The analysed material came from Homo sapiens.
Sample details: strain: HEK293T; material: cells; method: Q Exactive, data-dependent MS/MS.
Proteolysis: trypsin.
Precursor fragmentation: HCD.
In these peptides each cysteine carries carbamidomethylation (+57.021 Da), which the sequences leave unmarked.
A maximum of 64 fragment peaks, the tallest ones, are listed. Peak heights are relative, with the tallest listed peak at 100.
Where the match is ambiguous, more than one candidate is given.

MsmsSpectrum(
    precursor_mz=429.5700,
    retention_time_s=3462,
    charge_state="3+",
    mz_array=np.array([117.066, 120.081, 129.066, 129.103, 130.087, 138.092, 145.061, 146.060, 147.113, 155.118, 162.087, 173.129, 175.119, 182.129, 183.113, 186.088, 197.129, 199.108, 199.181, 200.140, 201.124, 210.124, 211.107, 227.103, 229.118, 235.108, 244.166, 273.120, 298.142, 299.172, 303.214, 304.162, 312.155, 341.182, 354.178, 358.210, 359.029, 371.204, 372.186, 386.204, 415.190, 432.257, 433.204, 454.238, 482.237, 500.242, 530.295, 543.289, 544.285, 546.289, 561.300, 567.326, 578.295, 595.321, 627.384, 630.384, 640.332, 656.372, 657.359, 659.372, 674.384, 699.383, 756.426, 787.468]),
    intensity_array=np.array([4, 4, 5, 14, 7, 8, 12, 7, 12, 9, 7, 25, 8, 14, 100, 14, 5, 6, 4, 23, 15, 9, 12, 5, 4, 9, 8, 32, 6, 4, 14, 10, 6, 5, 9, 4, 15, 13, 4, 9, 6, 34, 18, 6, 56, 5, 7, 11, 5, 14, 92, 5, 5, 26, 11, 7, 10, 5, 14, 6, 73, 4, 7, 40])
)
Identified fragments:
  117.066 internal-SG-CO
  129.103 y1-H2O
  130.087 y1-NH3
  145.061 internal-SG
  147.113 y1
  186.088 internal-GQ
  200.140 a2
  210.124 b2-H2O
  211.107 b2-NH3
  273.120 internal-SGQ
  298.142 b3-NH3
  299.172 internal-GQL
  303.214 y2
  354.178 b4-H2O
  372.186 b4
  386.204 internal-SGQL
  432.257 y3
  482.237 b5-H2O
  500.242 b5
  530.295 y9++
  543.289 y4-H2O
  561.300 y4
  595.321 b6-H2O
  656.372 y5-H2O
  657.359 y5-NH3
  674.384 y5
  787.468 y6
Putative peptide: QVSGQLLEERK
How sure: 90%
Modified residues: none
Elemental formula: C54H95N17O19
Calculated monoisotopic mass: 1285.6990 Da
Precursor mass error: -8.4 ppm
Share of listed intensity explained: 58%
Bond coverage: 8 of 10
Observed mass: 1285.688 Da
Order not fixed by the main ion series: Q1-V2, S3-G4